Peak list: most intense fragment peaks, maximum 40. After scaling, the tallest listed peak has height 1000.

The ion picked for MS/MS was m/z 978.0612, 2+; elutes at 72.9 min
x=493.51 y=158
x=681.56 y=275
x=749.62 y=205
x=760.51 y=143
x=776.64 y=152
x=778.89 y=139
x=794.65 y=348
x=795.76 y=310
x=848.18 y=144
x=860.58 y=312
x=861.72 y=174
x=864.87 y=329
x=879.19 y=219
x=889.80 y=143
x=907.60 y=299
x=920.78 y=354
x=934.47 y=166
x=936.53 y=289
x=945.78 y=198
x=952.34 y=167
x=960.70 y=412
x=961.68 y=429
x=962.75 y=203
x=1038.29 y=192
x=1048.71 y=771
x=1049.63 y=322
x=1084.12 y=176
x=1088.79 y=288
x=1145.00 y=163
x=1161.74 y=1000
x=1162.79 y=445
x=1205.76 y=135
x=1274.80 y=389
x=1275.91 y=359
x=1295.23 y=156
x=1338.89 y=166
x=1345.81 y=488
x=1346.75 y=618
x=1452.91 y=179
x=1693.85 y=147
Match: VLGGLGIAIISTNQGVVTDK, high
Mass error: -1.0 ppm
Explained intensity: 55%
Bond coverage: 6 of 19
Protein's organism: Butyrivibrio fibrisolvens
Measured neutral mass: 1954.108 Da
Order not shown by the fragments: V1-I7, N13-K20
Assignments:
681.56	b8
749.62	y15-H2O^2+
776.64	b9-H2O
794.65	b9
860.58	y8
861.72	y8 13C
889.80	b10-H2O
907.60	b10
961.68	y9
962.75	y9 13C
1048.71	y10
1049.63	y10 13C
1161.74	y11
1162.79	y11 13C
1274.80	y12
1275.91	y12 13C
1345.81	y13

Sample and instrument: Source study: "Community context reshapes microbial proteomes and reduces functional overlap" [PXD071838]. Protein cleavage by trypsin. Fragment ions were generated by CID. The fragment scans are low resolution (about ±0.5 m/z).